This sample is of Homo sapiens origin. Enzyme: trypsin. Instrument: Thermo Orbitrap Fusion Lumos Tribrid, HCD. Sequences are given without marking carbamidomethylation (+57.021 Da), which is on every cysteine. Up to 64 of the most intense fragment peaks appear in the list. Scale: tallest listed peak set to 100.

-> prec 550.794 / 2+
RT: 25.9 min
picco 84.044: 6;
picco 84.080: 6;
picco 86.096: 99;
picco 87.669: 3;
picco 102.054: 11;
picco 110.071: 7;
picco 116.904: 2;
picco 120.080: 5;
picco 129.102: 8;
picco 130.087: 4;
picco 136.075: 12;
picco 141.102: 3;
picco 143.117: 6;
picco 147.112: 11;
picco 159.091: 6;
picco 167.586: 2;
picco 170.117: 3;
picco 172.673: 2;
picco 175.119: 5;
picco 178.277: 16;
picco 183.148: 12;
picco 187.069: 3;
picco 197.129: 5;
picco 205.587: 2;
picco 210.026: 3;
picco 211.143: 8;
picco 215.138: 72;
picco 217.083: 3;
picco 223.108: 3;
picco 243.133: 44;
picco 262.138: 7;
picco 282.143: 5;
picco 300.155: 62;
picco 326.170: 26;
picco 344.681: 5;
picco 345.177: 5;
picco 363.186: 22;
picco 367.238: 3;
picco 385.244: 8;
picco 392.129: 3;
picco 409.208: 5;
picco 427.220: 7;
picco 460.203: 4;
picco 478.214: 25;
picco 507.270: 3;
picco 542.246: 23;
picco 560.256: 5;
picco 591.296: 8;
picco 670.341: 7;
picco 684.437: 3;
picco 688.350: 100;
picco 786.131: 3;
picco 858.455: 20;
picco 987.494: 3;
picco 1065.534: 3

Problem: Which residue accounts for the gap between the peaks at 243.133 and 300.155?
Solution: Between the peaks lies a gap of 57.022, matching glycine (G), for which the residue mass is 57.021.

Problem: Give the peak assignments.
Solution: 147.112 (y1); 262.138 (y2); 363.186 (y3); 478.214 (y4); 591.296 (y5); 688.350 (y6); 344.681 (y6++); 858.455 (y8); 987.494 (y9); 243.133 (b2); 300.155 (b3); 129.102 (y1-H2O); 130.087 (y1-NH3); 345.177 (y3-H2O); 460.203 (y4-H2O); 670.341 (y6-H2O); 282.143 (b3-H2O); 215.138 (a2); 183.148 (int LP-CO); 187.069 (int EG); 211.143 (int LP); 217.083 (int DT); 326.170 (int PLD); 427.220 (int PLDT); 542.246 (int PLDTD); 84.044 (imm. E-H2O); 84.080 (imm. K-NH3); 86.096 (imm. L/I); 102.054 (imm. E)

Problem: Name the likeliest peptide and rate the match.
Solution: LEGLPLDTDK
Est. probability: 0.99
Could also be: none close